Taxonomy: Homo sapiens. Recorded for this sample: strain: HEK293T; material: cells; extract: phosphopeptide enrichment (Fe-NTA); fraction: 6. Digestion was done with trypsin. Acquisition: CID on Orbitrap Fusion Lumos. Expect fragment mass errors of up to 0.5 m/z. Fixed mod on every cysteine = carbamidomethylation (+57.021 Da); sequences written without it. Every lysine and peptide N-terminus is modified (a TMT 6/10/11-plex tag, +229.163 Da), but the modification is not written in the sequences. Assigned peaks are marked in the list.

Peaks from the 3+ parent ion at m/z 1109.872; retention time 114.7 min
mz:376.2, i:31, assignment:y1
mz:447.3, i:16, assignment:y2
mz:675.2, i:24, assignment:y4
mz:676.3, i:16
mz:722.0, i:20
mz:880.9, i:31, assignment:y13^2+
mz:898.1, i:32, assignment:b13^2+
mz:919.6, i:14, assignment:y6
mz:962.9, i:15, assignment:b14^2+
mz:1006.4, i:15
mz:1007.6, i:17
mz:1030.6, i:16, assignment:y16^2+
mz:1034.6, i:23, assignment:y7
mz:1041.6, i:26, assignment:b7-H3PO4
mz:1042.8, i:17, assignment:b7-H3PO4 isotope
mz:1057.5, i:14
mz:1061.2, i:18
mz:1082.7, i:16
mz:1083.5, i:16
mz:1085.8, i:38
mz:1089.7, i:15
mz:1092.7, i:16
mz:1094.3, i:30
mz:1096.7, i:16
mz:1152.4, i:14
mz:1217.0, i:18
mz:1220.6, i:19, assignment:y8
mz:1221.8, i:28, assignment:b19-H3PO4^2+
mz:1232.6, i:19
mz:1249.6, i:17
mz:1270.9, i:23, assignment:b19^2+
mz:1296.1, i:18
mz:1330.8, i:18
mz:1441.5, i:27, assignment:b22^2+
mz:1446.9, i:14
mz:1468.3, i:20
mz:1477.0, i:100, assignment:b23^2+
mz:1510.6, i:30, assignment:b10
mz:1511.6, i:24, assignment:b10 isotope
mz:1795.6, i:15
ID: S(ph)LQENEEEEIGNLELAWDMLDLAK, highly likely
Chemical formula: C136[13C]8H230N31[15N]2O52PS | Calculated monoisotopic mass: 3326.6035 Da | Share of listed intensity explained: 55% | Source protein: Nuclear autoantigenic sperm protein (NASP, P49321) | Species: Homo sapiens | Order not fixed by the main ion series: S1-E8, E9-I10, N12-L13, L15-A16, D21-L22